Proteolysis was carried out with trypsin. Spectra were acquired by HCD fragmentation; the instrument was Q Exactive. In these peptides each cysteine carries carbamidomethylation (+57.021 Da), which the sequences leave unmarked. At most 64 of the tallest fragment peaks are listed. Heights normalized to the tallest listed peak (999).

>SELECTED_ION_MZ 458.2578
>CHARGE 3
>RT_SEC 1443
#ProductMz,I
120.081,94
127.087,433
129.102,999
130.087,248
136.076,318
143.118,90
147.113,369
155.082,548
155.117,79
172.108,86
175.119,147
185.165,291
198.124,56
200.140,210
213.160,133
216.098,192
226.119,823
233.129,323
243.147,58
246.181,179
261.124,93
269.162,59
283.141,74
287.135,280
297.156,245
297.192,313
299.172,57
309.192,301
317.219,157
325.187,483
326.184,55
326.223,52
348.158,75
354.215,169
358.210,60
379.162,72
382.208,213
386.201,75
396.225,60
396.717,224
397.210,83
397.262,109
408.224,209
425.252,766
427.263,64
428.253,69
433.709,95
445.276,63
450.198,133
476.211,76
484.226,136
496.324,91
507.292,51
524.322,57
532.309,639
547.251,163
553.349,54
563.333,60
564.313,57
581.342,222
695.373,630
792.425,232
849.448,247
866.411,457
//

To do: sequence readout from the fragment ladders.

The precursor ion at m/z 458.2578 carries charge 3+, so its neutral mass is 1371.752 Da.

We read the y series from the C-terminus, starting from water plus a proton (19.018):
y1 147.113: +128.095 = K
y2 246.181: +99.068 = V
y3 317.219: +71.038 = A
y4 445.276: +128.057 = Q
y5 532.309: +87.033 = S
y6 695.373: +163.064 = Y
y7 792.425: +97.052 = P
y8 849.448: +57.023 = G
From the last y ion up to MH+: 523.31 = a stretch that the mass alone does not identify

Stepping through the b ions from the N-terminus, beginning from a proton (1.007):
b2 200.140: +199.133 = a gap that fits A + K (order open)
b3 297.192: +97.052 = P
b4 354.215: +57.023 = G
b5 425.252: +71.037 = A
b6 524.322: +99.070 = V
b7 581.342: +57.020 = G

The steps fix <199.133>PGAVGPYSQAVK, where a mass stands for residues that they leave open.

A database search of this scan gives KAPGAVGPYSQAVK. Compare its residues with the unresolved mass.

Gap 199.133 -> KA (199.132)
The peptide's calculated mass is 1371.751 Da.

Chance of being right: 99%
Identified fragments:
127.087	int. PG-CO
129.102	y1-H2O
130.087	y1-NH3
136.076	Imm-Y
147.113	y1
155.082	int. PG
200.140	b2
216.098	int. SQ
226.119	int. APG
233.129	int. PY-CO
246.181	y2
261.124	int. PY
287.135	int. SQA
297.156	int. APGA
297.192	b3
299.172	int. QAV
317.219	y3
325.187	int. PGAV
348.158	int. PYS
354.215	b4
379.162	int. YSQ
382.208	int. PGAVG
386.201	int. SQAV
396.717	y7(2+)
408.224	b5-NH3
425.252	b5
428.253	y4-NH3
445.276	y4
450.198	int. YSQA
476.211	int. PYSQ
496.324	a6
507.292	b6-NH3
524.322	b6
532.309	y5
547.251	int. PYSQA
553.349	a7
563.333	b7-H2O
564.313	b7-NH3
581.342	b7
695.373	y6
792.425	y7
849.448	y8